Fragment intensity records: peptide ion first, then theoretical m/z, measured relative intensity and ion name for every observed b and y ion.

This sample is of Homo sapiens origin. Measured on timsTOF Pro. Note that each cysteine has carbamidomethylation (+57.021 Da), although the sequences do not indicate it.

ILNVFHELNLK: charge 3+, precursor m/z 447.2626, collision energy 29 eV
	487.324; I=0.542 y4
	500.285; I=0.512 y8²⁺
	557.306; I=0.423 y9²⁺
	613.848; I=1.000 y10²⁺
	616.366; I=0.571 y5
	753.425; I=0.399 y6
	900.494; I=0.714 y7
	1113.605; I=0.220 y9

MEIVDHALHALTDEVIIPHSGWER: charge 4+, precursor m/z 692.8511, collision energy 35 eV
	386.180; I=1.000 y6²⁺
	434.707; I=0.752 y7²⁺
	491.249; I=0.834 y8²⁺
	523.758; I=0.504 b9²⁺
	634.294; I=0.397 y5
	719.360; I=0.827 y12²⁺
	788.377; I=0.735 b14²⁺
	796.366; I=0.074 b7
	837.911; I=0.917 b15²⁺
	868.406; I=0.777 y7
	1046.509; I=0.636 b9

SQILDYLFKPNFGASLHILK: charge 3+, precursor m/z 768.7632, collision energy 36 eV
	216.098; I=1.000 b2
	329.182; I=0.500 b3
	373.281; I=0.639 y3
	442.266; I=0.319 b4
	510.340; I=0.343 y4
	557.293; I=0.385 b5
	598.843; I=0.645 y11²⁺
	662.890; I=0.687 y12²⁺
	710.456; I=0.566 y6
	720.356; I=0.506 b6
	781.493; I=0.584 y7
	792.967; I=0.729 y14²⁺
	833.440; I=0.861 b7
	838.515; I=0.452 y8
	874.498; I=0.825 y15²⁺
	897.975; I=0.711 b16²⁺
	932.012; I=0.783 y16²⁺
	980.509; I=0.301 b8
	985.583; I=0.518 y9
	988.554; I=0.482 y17²⁺
	1045.096; I=0.596 y18²⁺
	1079.588; I=0.120 b19²⁺
	1196.679; I=0.319 y11